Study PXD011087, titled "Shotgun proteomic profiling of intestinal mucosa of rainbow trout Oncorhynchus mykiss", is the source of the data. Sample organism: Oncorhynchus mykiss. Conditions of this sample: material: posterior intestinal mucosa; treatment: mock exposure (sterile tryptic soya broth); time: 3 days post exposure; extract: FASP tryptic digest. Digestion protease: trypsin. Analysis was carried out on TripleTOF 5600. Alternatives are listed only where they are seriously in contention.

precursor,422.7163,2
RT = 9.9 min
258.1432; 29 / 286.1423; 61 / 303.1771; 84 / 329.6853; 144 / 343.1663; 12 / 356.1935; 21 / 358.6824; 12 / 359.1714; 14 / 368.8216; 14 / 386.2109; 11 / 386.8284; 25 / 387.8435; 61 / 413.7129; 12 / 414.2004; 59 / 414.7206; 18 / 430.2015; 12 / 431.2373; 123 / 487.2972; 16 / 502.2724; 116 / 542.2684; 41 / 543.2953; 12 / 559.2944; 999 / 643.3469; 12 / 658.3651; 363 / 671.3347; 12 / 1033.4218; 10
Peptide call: GEVGAQGAR (confidence 99%)
PTMs: none
Cleavages seen: 5 of 8
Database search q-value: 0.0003
Residues the ladder does not order: G1-E2, G7-R9
What each peak is: y3 at 303.1771; y4 at 431.2373; y5 at 502.2724; y6 at 559.2944; y7 at 658.3651; y7^2+ at 329.6853; b3 at 286.1423; b4 at 343.1663; b5 at 414.2004; y6-NH3 at 542.2684; a3 at 258.1432; parent-H2O^2+ at 413.7129; internal VGAQ at 356.1935